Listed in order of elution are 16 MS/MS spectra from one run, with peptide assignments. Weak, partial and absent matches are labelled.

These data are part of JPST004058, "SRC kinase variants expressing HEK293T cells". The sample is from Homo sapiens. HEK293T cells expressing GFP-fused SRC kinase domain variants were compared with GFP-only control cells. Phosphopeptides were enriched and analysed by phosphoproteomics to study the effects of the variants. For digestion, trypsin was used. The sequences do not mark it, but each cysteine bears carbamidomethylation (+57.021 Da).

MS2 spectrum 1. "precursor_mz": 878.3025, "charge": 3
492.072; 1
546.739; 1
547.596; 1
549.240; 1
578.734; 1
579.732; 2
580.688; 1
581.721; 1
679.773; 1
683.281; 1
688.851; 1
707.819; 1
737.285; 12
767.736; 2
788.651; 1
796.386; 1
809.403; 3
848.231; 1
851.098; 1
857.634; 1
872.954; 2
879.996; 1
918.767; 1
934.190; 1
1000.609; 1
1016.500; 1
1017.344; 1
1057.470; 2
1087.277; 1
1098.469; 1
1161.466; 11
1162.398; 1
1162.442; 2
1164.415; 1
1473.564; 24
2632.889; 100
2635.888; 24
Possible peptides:
  KM[+15.9949]S[+79.9663]DDEDDDEEEY[+79.9663]GKEEHEK (60%)
Assigned peaks: 767.736 = b12^2, 2632.889 = precursor

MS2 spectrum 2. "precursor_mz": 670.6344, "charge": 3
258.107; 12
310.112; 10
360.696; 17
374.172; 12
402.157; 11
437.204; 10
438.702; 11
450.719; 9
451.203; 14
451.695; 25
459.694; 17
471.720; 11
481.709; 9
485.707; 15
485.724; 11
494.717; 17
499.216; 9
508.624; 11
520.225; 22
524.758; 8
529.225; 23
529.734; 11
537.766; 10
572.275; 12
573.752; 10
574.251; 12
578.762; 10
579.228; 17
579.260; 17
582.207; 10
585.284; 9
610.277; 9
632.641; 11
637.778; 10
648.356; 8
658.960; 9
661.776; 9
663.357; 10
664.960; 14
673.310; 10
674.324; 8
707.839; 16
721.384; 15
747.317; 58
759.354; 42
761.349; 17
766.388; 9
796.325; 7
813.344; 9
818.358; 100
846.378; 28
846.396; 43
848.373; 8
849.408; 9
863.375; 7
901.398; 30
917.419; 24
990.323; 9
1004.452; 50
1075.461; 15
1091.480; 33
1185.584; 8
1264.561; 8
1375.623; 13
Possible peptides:
  RS[+79.9663]PSAPAATSSASSSTSSYK (65%)
  RSPS[+79.9663]APAATSSASSSTSSYK (25%)
The site of the modification is ambiguous.
Protein's organism: Homo sapiens
Assigned peaks (best match): 360.696 = b8-98^2, 451.203 = b9-18^2, 451.695 = b9-17^2, 494.717 = b10-18^2, 573.752 = b12-18^2, 574.251 = b12-17^2, 579.228 = b5, 585.284 = y5, 664.960 = precursor-17^3, 747.317 = b7, 759.354 = y7, 818.358 = b8, 846.378 = y8, 901.398 = b9-18, 917.419 = y9, 1004.452 = y10, 1075.461 = b11-18, 1091.480 = y11

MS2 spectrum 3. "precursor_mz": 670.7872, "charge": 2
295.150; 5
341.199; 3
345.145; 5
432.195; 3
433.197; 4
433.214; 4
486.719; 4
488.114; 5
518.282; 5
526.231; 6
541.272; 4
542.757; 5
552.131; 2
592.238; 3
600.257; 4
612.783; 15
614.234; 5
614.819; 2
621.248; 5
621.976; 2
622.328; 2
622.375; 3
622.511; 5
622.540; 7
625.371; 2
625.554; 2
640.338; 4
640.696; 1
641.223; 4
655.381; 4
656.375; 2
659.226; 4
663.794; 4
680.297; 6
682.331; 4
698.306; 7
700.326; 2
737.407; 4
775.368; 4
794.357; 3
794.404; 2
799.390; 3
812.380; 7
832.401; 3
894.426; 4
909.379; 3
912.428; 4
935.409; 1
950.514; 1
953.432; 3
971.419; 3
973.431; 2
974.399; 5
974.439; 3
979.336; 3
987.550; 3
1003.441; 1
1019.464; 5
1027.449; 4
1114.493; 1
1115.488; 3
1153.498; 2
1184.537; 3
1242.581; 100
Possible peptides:
  TGICIHETDS[+79.9663]K (90%)
Molecular formula: C51H86N15O23PS
Bonds covered: 4 of 10
Protein's organism: Homo sapiens
Assigned peaks: 432.195 = b4, 542.757 = y9-98^2, 641.223 = y5-18, 659.226 = y5, 682.331 = b6, 698.306 = y6-98, 894.426 = b8-18, 909.379 = y7, 912.428 = b8, 971.419 = y8-98, 1027.449 = b9

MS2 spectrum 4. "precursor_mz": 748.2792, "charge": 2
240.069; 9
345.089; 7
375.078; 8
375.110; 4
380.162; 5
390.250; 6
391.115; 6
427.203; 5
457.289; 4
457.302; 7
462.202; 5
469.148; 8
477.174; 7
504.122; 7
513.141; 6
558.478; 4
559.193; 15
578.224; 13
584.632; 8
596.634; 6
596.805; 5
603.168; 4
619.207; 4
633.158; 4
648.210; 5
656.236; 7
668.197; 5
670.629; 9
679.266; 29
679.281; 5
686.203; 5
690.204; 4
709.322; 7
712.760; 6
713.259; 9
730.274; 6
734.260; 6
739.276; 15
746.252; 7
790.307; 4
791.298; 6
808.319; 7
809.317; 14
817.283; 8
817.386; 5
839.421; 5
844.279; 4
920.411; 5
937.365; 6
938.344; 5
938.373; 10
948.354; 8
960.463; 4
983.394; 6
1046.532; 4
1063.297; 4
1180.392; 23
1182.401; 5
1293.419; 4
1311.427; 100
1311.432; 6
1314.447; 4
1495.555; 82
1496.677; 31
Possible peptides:
  AIMY[+79.9663]EETTY[+79.9663]SK (99%)
Molecular formula: C59H92N12O27P2S
Bonds covered: 8 of 10
Protein's organism: Homo sapiens
Assigned peaks: 477.174 = y3, 504.122 = internal MY[+79.9663]E, 559.193 = b4, 578.224 = y4, 603.168 = internal Y[+79.9663]EET, 679.266 = y5, 712.760 = y10^2, 713.259 = y10^2 M+1, 739.276 = precursor-18^2, 790.307 = y6-18, 791.298 = y6-17, 808.319 = y6, 817.283 = b6, 937.365 = y7, 1180.392 = y8, 1293.419 = y9-18, 1311.427 = y9, 1495.555 = precursor

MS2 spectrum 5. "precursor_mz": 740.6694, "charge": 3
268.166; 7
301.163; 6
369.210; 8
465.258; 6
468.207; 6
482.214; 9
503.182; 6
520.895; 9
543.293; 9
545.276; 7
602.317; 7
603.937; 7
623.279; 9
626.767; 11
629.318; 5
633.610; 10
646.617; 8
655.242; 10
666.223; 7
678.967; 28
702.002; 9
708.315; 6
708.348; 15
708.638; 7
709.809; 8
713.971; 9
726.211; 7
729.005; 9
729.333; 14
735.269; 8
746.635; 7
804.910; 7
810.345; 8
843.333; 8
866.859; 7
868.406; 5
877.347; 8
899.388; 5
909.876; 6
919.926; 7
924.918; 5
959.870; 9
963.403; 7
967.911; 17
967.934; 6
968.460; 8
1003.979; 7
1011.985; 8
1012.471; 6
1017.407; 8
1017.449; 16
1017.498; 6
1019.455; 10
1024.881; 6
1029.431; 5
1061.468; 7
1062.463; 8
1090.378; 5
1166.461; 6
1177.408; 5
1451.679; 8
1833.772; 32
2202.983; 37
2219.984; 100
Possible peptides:
  VSVTTNTTDSVSDEEKVS[+79.9663]GGK (35%)
  VSVTTNTTDSVS[+79.9663]DEEKVSGGK (30%)
  VSVTTNTTDS[+79.9663]VSDEEKVSGGK (10%)
  VSVTTNT[+79.9663]TDSVSDEEKVSGGK (5%)
The site of the modification is ambiguous.
Protein's organism: Homo sapiens
Assigned peaks (best match): 268.166 = b3-18, 369.210 = b4-18, 602.317 = b6, 866.859 = y16^2, 868.406 = y17-98^2, 967.911 = y18^2, 968.460 = y19-98^2, 1011.985 = y20-98^2, 1017.449 = y19^2, 1017.498 = y10-98, 1833.772 = y17, 2219.984 = precursor

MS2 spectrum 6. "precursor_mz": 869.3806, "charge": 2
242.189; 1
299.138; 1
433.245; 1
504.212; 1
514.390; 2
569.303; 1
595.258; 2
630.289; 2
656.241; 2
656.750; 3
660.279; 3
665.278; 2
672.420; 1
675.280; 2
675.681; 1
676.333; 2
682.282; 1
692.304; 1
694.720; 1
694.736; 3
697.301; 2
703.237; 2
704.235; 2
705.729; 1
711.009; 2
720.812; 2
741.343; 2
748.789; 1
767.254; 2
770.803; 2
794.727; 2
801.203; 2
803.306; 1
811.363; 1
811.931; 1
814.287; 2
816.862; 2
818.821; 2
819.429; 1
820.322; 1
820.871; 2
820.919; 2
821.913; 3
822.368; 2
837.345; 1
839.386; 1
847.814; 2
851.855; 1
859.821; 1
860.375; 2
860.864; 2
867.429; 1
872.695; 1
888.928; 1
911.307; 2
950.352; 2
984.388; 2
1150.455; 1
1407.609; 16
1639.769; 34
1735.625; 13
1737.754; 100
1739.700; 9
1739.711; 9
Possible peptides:
  LKS[+79.9663]PSQDNTDSYFR (25%)
  LKSPSQDNTDS[+79.9663]YFR (15%)
  LKSPSQDNTDSY[+79.9663]FR (10%)
  LKSPSQDNT[+79.9663]DSYFR (5%)
The site of the modification is ambiguous.
Assigned peaks (best match): 242.189 = b2, 665.278 = y11^2, 748.789 = y12^2, 860.375 = precursor-18^2, 860.864 = precursor-17^2, 1737.754 = precursor

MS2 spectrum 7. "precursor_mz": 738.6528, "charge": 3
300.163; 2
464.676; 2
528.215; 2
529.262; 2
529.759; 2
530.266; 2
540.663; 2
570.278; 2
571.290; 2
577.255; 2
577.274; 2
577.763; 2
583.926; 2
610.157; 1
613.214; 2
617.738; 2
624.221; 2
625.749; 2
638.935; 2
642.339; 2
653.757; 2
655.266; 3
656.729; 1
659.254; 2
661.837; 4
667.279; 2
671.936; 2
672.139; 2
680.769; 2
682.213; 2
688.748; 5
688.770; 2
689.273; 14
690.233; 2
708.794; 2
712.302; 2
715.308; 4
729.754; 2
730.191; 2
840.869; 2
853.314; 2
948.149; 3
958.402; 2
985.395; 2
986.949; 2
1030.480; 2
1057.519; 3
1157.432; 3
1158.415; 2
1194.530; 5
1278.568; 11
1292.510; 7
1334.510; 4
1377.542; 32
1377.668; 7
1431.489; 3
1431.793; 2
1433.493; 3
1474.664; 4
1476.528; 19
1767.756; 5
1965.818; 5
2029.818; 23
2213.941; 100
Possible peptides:
  ALDM[+15.9949]SY[+79.9663]DHKPEDEVELAR (90%)
Molecular formula: C90H141N24O37PS
Bonds covered: 6 of 17
Protein's organism: Homo sapiens
Assigned peaks: 529.262 = y9^2, 529.759 = y9^2 M+1, 530.266 = y9^2 M+2, 638.935 = y15^3, 661.837 = y11^2, 840.869 = y13^2, 1057.519 = y9, 1157.432 = b9, 1767.756 = y14, 1965.818 = y16-64, 2029.818 = y16, 2213.941 = precursor

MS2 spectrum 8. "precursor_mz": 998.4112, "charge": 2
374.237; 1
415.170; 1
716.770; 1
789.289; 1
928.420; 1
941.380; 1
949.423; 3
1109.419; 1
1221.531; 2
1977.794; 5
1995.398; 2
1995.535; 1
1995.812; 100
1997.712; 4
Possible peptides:
  NYHSGNDVEAY[+79.9663]EYLNK (25%)
  NYHSGNDVEAYEY[+79.9663]LNK (15%)
  NYHS[+79.9663]GNDVEAYEYLNK (15%)
The site of the modification is ambiguous.
Assigned peaks (best match): 374.237 = y3, 415.170 = b3, 941.380 = y15^2, 949.423 = precursor-98^2, 1995.812 = precursor

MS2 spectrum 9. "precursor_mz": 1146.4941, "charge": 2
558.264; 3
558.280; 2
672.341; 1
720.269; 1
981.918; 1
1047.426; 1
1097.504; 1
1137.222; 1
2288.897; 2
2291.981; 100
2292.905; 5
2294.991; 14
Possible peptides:
  TPQQEETTY[+79.9663]YQTALPGNDR (25%)
  TPQQEETTYY[+79.9663]QTALPGNDR (25%)
The site of the modification is ambiguous.
Assigned peaks (best match): 558.264 = y5, 1047.426 = y17^2, 1097.504 = precursor-98^2, 2291.981 = precursor

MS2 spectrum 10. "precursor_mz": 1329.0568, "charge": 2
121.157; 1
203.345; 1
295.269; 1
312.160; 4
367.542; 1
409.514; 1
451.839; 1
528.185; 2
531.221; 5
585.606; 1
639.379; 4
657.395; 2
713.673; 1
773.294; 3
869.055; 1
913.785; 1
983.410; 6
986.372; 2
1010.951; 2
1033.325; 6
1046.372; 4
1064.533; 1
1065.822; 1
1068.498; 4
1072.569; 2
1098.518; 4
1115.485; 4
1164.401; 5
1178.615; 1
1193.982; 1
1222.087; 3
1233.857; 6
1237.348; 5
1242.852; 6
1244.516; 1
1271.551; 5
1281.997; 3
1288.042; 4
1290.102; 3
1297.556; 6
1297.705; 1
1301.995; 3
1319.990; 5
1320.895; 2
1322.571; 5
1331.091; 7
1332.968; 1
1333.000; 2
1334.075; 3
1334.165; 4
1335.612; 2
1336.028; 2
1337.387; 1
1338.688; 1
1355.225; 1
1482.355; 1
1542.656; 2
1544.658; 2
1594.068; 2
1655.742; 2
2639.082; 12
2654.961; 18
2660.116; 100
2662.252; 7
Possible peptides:
  IDEDGENTQIEDTEPM[+15.9949]S[+79.9663]PVLNSK (80%)
  IDEDGENTQIEDTEPM[+15.9949]SPVLNS[+79.9663]K (5%)
The site of the modification is ambiguous.
Protein's organism: Homo sapiens
Assigned peaks (best match): 639.379 = y6-18, 657.395 = y6, 773.294 = b7, 1068.498 = y9, 1115.485 = b10, 1244.516 = b11, 1542.656 = y13, 1655.742 = y14

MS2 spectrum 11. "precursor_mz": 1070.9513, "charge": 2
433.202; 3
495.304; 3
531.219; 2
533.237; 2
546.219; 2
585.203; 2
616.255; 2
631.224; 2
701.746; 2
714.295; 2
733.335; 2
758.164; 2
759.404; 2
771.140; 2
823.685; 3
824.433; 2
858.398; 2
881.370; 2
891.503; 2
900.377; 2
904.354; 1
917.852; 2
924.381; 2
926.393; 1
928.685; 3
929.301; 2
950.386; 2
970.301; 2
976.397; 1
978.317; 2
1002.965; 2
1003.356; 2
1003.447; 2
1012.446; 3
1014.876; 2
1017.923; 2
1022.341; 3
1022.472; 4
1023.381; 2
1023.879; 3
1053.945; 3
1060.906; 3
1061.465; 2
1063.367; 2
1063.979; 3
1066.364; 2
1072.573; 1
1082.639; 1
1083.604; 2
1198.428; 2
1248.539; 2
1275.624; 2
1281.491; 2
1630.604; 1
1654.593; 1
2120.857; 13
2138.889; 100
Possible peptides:
  IEDSGENLETEPLES[+79.9663]QDR (60%)
Assigned peaks: 585.203 = y4, 858.398 = b8, 924.381 = y7

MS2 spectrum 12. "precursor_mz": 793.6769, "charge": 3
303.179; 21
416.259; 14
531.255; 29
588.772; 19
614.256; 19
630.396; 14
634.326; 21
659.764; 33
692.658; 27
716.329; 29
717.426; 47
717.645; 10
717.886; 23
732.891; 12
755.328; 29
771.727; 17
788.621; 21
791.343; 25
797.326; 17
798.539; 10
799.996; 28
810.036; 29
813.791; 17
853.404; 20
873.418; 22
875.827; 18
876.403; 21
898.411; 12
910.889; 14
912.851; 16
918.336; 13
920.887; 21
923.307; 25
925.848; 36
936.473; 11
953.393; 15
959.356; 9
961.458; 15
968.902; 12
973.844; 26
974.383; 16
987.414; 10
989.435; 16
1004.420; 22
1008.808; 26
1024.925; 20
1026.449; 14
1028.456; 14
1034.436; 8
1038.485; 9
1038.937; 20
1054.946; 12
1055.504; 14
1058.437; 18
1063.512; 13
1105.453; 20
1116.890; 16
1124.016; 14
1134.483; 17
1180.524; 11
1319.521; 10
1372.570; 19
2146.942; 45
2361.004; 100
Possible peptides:
  LGTTTHDTCSEDTY[+79.9663]STLLQR (75%)
  LGTTTHDTCSEDT[+79.9663]YSTLLQR (10%)
The site of the modification is ambiguous.
Protein's organism: Homo sapiens
Assigned peaks (best match): 303.179 = y2, 416.259 = y3, 531.255 = y8^2, 588.772 = y9^2, 630.396 = y5, 659.764 = b12^2, 717.426 = y6, 925.848 = b16^2, 953.393 = y15^2, 987.414 = b9, 1038.937 = b18^2

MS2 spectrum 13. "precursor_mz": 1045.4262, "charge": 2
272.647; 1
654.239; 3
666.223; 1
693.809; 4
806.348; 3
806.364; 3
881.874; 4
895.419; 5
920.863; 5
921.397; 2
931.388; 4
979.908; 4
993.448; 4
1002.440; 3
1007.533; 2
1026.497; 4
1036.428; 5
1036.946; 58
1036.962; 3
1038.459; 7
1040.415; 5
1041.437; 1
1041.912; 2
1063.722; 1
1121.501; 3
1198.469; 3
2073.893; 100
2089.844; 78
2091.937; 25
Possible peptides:
  FYTDVEHTGATSEFY[+79.9663]DK (55%)
  FYTDVEHTGATS[+79.9663]EFYDK (25%)
  FYTDVEHTGAT[+79.9663]SEFYDK (10%)
The site of the modification is ambiguous.
Protein's organism: Homo sapiens
Assigned peaks (best match): 993.448 = b8, 1036.428 = precursor-18^2, 1040.415 = y8, 1121.501 = b10, 1198.469 = y10, 2089.844 = precursor

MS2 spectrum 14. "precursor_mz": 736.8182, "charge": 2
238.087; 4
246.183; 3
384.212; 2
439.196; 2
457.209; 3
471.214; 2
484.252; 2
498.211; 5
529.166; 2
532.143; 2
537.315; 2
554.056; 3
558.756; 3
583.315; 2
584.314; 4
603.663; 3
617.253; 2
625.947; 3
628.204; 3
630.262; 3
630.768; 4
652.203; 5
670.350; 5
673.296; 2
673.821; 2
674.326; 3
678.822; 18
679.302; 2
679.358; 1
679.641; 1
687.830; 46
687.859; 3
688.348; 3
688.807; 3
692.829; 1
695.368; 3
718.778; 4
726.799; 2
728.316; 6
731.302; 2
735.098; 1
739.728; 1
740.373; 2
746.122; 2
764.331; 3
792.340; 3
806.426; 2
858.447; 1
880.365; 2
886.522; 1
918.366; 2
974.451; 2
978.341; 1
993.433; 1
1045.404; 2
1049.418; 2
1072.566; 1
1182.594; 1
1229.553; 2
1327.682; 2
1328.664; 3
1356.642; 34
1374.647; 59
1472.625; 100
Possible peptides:
  REPTVSS[+79.9663]FY[+79.9663]VK (85%)
Molecular formula: C60H95N15O24P2
Bonds covered: 4 of 10
Protein's organism: Homo sapiens
Assigned peaks: 246.183 = y2, 484.252 = b4, 583.315 = b5, 670.350 = b6, 687.830 = precursor-98^2, 728.316 = precursor-17^2, 792.340 = y6-98, 1472.625 = precursor

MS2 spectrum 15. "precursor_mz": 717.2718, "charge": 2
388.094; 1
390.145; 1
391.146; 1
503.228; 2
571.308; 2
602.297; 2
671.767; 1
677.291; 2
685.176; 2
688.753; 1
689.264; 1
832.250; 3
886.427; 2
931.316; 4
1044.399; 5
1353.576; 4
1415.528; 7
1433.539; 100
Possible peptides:
  GSY[+79.9663]CHFVLY[+79.9663]K (99%)
Molecular formula: C60H86N14O21P2S
Bonds covered: 7 of 9
Protein's organism: Homo sapiens
Assigned peaks: 388.094 = b3, 390.145 = y2, 503.228 = y3, 602.297 = y4, 685.176 = b5, 688.753 = y9^2, 832.250 = b6, 886.427 = y6, 931.316 = b7, 1044.399 = b8, 1433.539 = precursor

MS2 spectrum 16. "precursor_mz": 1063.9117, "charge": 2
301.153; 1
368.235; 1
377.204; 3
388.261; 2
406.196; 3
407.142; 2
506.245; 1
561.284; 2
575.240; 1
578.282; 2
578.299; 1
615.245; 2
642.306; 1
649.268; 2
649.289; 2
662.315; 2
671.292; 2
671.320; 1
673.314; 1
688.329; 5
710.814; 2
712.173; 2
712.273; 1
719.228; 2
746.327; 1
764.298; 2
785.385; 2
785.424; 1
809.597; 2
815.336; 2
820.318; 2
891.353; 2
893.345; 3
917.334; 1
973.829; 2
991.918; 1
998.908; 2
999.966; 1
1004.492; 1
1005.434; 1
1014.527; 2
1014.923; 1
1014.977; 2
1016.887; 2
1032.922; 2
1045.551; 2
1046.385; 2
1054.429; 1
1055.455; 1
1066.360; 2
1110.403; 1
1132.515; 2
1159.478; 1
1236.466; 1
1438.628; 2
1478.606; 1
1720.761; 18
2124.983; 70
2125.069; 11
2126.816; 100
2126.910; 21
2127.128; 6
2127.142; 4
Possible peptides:
  M[+15.9949]QMLEDEDDLAY[+79.9663]AETEK (45%)
  MQM[+15.9949]LEDEDDLAY[+79.9663]AETEK (45%)
The site of the modification is ambiguous.
Protein's organism: Homo sapiens
Assigned peaks (best match): 377.204 = y3, 407.142 = b3, 506.245 = y4, 649.268 = b5, 764.298 = b6, 820.318 = y6, 891.353 = y7, 893.345 = b7, 1014.923 = precursor-98^2, 1236.466 = b10, 2126.816 = precursor